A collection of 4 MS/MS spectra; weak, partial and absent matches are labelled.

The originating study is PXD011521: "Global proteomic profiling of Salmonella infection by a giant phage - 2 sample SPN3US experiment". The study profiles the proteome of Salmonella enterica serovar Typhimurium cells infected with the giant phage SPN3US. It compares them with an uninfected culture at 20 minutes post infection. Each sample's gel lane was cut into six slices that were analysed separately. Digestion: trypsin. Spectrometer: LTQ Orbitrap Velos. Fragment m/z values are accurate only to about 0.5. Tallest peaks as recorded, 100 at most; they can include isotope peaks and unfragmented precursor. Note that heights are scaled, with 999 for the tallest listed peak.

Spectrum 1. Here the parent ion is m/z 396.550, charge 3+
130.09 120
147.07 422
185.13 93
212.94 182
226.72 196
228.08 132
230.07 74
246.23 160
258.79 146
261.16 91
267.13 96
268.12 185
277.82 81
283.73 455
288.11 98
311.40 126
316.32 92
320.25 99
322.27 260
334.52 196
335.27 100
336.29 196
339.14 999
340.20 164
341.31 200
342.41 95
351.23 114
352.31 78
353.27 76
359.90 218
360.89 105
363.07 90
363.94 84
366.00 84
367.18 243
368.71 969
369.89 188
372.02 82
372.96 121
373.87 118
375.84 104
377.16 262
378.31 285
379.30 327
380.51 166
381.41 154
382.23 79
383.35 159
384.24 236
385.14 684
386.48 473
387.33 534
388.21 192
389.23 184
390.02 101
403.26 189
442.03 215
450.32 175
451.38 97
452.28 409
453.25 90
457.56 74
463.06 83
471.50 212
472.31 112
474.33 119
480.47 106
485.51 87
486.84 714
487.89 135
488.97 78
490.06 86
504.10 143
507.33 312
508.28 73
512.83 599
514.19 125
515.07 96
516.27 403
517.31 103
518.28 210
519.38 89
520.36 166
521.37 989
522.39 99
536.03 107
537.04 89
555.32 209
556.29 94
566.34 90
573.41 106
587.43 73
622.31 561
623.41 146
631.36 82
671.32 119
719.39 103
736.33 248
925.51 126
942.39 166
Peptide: (+26.02)-AGIALNDNFVK, probability 85%
Precursor neutral mass: 1186.628 Da
Interpreted peaks: 147.07 y1; 246.23 y2; 507.33 y4; 622.31 y5; 736.33 y6; 368.71 y6²⁺; 268.12 b3; 339.14 b4; 452.28 b5; 226.72 b5²⁺; 566.34 b6; 283.73 b6²⁺; 341.31 b7²⁺; 942.39 b9; 521.37 b10²⁺; 130.09 y1-NH3; 453.25 b5 iso1; 623.41 y5 iso1

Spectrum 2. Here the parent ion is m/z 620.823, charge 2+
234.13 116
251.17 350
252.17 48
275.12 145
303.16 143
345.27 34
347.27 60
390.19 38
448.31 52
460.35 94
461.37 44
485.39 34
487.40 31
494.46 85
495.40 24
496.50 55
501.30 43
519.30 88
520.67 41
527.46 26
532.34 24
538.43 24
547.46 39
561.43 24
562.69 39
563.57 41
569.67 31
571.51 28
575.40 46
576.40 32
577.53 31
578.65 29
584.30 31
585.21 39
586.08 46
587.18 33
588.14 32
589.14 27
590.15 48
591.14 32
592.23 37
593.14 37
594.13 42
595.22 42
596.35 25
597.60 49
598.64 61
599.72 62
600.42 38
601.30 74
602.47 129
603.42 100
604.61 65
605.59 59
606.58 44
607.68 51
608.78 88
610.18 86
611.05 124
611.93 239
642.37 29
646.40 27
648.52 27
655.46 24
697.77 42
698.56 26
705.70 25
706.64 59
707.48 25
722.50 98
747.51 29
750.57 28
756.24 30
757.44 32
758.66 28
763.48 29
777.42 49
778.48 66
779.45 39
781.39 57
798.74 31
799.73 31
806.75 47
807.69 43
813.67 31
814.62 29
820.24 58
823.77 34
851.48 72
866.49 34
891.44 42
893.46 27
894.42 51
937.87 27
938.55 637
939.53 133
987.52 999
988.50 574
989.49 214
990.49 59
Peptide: (+26.02)-FESEVYILSK, probability 70%
Precursor neutral mass: 1239.631 Da
Interpreted peaks: 234.13 y2; 347.27 y3; 460.35 y4; 722.50 y6; 851.48 y7; 938.55 y8; 303.16 b2; 390.19 b3; 519.30 b4; 781.39 b6; 894.42 b7; 501.30 b4-H2O; 275.12 a2; 611.93 precursor-H2O²⁺; 939.53 y8 iso1

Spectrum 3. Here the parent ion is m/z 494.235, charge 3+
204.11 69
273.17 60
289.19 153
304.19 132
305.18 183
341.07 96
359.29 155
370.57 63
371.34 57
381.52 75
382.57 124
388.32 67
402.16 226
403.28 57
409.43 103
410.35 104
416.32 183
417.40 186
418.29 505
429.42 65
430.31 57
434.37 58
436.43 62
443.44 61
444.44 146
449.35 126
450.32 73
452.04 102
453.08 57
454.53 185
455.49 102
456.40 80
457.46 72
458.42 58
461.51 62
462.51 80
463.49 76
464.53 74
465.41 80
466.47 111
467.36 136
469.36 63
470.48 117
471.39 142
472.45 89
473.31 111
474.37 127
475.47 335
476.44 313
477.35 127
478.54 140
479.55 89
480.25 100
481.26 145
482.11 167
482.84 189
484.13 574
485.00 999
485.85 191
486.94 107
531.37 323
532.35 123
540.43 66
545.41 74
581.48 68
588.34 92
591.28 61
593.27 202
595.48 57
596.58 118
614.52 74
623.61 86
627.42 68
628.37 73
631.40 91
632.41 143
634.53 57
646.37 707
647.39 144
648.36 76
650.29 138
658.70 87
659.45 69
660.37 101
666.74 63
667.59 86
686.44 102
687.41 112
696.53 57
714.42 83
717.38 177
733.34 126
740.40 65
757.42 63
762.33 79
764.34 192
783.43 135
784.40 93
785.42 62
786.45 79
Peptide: H(+15.99)YYLGNADEIAAK, probability 40%
Precursor neutral mass: 1479.683 Da
Interpreted peaks: 289.19 y3; 531.37 y5; 646.37 y6; 717.38 y7; 359.29 y7²⁺; 416.32 y8²⁺; 480.25 b3; 593.27 b4; 650.29 b5; 764.34 b6; 418.29 b7²⁺; 475.47 b8²⁺; 632.41 b11²⁺; 532.35 y5 iso1; 647.39 y6 iso1

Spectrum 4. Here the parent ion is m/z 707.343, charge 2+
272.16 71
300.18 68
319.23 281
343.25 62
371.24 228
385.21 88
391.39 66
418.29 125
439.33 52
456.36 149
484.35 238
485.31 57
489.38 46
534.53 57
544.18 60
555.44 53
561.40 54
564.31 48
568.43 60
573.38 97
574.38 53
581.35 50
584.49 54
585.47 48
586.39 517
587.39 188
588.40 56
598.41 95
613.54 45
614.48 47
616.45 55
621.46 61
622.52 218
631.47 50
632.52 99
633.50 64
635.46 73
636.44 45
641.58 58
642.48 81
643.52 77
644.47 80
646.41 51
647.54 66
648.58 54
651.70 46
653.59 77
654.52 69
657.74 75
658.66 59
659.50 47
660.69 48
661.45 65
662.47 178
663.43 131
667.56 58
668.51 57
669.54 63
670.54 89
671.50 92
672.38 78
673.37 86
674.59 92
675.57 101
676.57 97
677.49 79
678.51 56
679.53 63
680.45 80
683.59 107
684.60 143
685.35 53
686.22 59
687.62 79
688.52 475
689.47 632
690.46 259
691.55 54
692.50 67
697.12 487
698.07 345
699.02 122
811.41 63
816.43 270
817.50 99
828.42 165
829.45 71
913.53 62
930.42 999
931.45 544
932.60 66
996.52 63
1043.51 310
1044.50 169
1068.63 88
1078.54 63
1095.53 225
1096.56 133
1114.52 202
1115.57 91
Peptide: VAEAINN(+0.98)DPAVGDK, probability 95%
Formula: C59H96N16O24; Precursor neutral mass: 1412.671 Da
Interpreted peaks: 319.23 y3; 418.29 y4; 489.38 y5; 586.39 y6; 816.43 y8; 930.42 y9; 1043.51 y10; 1114.52 y11; 622.52 y12²⁺; 300.18 b3; 371.24 b4; 484.35 b5; 598.41 b6; 828.42 b8; 996.52 b10; 1095.53 b11; 568.43 y6-H2O; 913.53 y9-NH3; 581.35 b6-NH3; 811.41 b8-NH3; 1078.54 b11-NH3; 272.16 a3; 343.25 a4; 456.36 a5; 485.31 b5 iso1; 587.39 y6 iso1; 817.50 y8 iso1; 829.45 b8 iso1; 931.45 y9 iso1; 1044.50 y10 iso1; 1115.57 y11 iso1